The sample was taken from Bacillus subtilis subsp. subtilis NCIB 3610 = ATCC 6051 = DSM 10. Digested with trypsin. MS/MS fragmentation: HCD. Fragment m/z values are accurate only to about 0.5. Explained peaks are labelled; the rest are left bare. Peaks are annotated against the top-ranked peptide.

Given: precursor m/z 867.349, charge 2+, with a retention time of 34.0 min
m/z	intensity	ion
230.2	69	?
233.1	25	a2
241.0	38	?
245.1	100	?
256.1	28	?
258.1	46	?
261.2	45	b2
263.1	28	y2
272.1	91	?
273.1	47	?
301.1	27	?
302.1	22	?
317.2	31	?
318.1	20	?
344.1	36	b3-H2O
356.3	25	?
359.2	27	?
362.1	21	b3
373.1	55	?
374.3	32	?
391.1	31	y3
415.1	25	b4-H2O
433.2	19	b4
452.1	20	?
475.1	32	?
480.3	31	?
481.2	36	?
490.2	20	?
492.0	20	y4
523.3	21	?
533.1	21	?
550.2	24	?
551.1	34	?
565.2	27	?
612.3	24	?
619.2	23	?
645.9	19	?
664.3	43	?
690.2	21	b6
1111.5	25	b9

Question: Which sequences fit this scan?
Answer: LM[Oxidation]TAEQYEEMTQED - 99%

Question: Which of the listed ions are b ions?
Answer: b2, b3, b4, b6 and b9.

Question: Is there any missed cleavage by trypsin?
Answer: Count: 0.

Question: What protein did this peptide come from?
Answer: Glycine cleavage system H protein (gcvH, O32174), residues 114 to 127.